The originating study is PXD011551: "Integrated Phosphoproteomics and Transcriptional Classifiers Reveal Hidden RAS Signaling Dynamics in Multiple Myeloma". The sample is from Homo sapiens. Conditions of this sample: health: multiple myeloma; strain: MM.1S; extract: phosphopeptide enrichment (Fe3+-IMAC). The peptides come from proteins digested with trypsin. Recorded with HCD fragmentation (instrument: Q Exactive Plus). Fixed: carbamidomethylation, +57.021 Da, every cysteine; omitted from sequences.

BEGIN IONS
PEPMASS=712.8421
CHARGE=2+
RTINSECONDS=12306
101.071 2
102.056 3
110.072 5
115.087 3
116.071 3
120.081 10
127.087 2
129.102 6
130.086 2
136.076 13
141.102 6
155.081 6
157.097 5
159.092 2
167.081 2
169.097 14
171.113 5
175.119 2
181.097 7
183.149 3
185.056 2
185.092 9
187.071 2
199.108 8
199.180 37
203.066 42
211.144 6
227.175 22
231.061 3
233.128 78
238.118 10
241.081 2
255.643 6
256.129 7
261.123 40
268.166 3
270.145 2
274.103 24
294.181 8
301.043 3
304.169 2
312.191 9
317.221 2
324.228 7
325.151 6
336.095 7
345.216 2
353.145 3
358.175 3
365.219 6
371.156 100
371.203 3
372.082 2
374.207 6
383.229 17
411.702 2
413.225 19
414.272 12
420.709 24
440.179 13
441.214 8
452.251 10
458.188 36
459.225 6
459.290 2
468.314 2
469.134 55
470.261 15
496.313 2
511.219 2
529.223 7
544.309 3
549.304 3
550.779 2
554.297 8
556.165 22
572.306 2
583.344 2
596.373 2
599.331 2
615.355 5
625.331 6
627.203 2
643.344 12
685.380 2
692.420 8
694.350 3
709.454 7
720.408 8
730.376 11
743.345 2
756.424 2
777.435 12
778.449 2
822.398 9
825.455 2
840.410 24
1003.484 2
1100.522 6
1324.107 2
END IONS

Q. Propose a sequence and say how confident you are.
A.
1. LLPYPTLASPAS[+79.9663]D 0.99

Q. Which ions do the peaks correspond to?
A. 371.16 [y4-H3PO4], 233.13 [int. PY-CO], 469.13 [y4], 203.07 [y2-H3PO4], 261.12 [int. PY], 199.18 [a2], 458.19 [y5-H3PO4], 840.41 [y9-H3PO4], 274.10 [y3-H3PO4], 227.18 [b2], 556.17 [y5], 383.23 [int. PTLA], 470.26 [int. PTLAS], 169.10 [int. PA], 136.08 [immonium Y], 643.34 [int. PYPTLA], 238.12 [int. ASP-H2O], 312.19 [int. PTL], 185.09 [int. SP], 294.18 [int. PTL-H2O], 199.11 [int. PT], 324.23 [b3], 256.13 [int. ASP], 529.22 [y6-H3PO4], 336.10 [int. PAS[+79.9663]], 181.10 [int. PT-H2O], 459.23 [int. PYPT], 374.21 [int. LPY], 141.10 [int. PA-CO], 211.14 [int. LP], 1100.52 [y11-H3PO4], 157.10 [int. SP-CO], 171.11 [int. PT-CO], 358.18 [int. PYP], 301.04 [y2], 183.15 [int. LP-CO], 372.08 [y3], 572.31 [int. PYPTL], 1003.48 [y10-H3PO4], 167.08 [int. SP-H2O], 627.20 [y6]

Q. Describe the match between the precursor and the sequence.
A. Using the theoretical m/z of 712.8391, one obtains an error of +4.2 ppm.